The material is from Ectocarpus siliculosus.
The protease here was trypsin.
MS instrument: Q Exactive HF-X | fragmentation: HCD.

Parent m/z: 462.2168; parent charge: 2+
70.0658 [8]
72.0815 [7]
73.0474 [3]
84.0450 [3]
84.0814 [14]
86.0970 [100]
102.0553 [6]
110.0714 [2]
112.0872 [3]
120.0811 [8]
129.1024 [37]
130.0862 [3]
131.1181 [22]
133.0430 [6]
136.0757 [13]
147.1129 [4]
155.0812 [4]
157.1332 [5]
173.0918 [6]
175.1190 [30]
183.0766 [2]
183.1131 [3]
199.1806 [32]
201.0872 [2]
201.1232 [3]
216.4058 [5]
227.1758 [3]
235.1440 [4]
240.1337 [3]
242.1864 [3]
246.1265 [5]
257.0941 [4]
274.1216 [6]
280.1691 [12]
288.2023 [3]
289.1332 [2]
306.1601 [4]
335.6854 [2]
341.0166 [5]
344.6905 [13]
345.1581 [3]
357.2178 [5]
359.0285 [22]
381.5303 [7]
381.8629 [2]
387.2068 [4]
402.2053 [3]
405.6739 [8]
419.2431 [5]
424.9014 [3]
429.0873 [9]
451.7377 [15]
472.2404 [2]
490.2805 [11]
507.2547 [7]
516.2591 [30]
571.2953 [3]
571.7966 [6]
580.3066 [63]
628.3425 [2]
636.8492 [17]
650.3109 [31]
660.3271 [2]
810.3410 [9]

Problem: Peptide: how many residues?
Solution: 7 amino acid residues.

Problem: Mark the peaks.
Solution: 86.0970 L/I immonium, 650.3109 y5, 175.1190 y1, 490.2805 y4, 810.3410 y6, 405.6739 y6(2+), 133.0430 C(cam) immonium, 274.1216 b2, 419.2431 y3, 246.1265 a2, 306.1601 y2, 112.0872 R-17 immonium, 345.1581 int C[+57.0215]AL, 289.1332 y2-17

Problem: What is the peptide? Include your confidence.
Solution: LC[+57.0215]C[+57.0215]ALMR
Est. probability: 99%

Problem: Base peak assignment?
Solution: That peak, m/z 86.0970, is L/I immonium: the immonium ion of leucine or isoleucine.

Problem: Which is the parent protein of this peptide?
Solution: Small ribosomal subunit protein uS7 domain-containing protein (Esi_0046_0090, D7G1X8), residues 101 to 107.